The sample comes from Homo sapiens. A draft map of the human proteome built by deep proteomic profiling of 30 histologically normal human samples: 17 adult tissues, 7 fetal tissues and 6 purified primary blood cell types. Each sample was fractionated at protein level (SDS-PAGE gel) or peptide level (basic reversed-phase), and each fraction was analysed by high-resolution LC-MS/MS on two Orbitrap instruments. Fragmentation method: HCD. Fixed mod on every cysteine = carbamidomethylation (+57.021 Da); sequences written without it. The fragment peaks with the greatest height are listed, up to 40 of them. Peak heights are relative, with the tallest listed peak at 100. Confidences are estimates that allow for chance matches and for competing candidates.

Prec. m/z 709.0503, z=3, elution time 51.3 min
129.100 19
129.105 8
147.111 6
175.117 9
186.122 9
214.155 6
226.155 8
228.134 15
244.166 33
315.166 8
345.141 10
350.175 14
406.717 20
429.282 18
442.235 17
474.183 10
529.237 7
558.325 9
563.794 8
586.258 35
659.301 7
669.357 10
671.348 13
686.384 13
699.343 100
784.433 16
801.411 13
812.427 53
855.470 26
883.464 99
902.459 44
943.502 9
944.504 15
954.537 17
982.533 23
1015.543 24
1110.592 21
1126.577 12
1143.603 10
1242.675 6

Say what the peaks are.
y1 = 147.111, int GK = 186.122, y2-H2O = 226.155, int VQ = 228.134, y2 = 244.166, int EGK = 315.166, int TDQ = 345.141, b7++ = 350.175, b8++ = 406.717, y4 = 429.282, b9++ = 442.235, int TDQE = 474.183, b5 = 529.237, y5 = 558.325, y10-NH3++ = 563.794, b6 = 586.258, y6-NH3 = 669.357, a7 = 671.348, y6 = 686.384, b7 = 699.343, a8 = 784.433, y7 = 801.411, b8 = 812.427, a9 = 855.470, b9 = 883.464, y8 = 902.459, a10 = 954.537, b10 = 982.533, y9 = 1015.543, b11 = 1110.592, y10-NH3 = 1126.577, y10 = 1143.603, y11 = 1242.675

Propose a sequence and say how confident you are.
* RDAGEGLLAVQITDQEGKPK (almost certain, 99%)

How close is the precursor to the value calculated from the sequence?
Calc. m/z 709.0464, error +5.4 ppm.

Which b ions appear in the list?
b5, b6, b7, b8, b9, b10 and b11.

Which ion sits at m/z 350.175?
For m/z 350.175, the assignment is b7++: the first 7 residues (RDAGEGL), charge 2+.

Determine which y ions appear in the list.
y1, y2, y4, y5, y6, y7, y8, y9, y10 and y11.